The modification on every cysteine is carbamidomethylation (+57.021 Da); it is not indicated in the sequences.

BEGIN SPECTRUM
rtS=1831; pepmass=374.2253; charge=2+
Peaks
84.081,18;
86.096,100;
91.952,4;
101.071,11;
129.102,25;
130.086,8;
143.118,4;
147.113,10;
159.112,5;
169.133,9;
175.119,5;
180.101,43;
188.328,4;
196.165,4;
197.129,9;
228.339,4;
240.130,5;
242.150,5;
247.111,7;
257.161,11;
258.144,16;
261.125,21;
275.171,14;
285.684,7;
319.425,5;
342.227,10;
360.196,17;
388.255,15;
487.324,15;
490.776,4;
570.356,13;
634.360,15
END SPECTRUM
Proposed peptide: LVM(ox)LAGK - 70%; alternatively LM(ox)VLAGK - 25%
Ion assignments for the first candidate: 84.081 is imm(K-NH3) | 86.096 is imm(L/I) | 129.102 is y1-H2O | 130.086 is y1-NH3 | 147.113 is y1 | 242.150 is int LAG | 247.111 is int VM(ox) | 257.161 is y3-H2O | 258.144 is y3-NH3 | 261.125 is int M(ox)L | 275.171 is y3 | 342.227 is precursor-CH4SO^2 | 360.196 is b3 | 388.255 is y4 | 634.360 is y6

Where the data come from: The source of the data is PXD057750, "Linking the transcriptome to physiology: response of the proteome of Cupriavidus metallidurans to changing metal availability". organism=Cupriavidus metallidurans CH34. Recorded for this sample: medium: Tris-buffered mineral salt medium with sodium gluconate. Enzyme: trypsin. Instrument used: Orbitrap Exploris 480. Fragmentation used: HCD.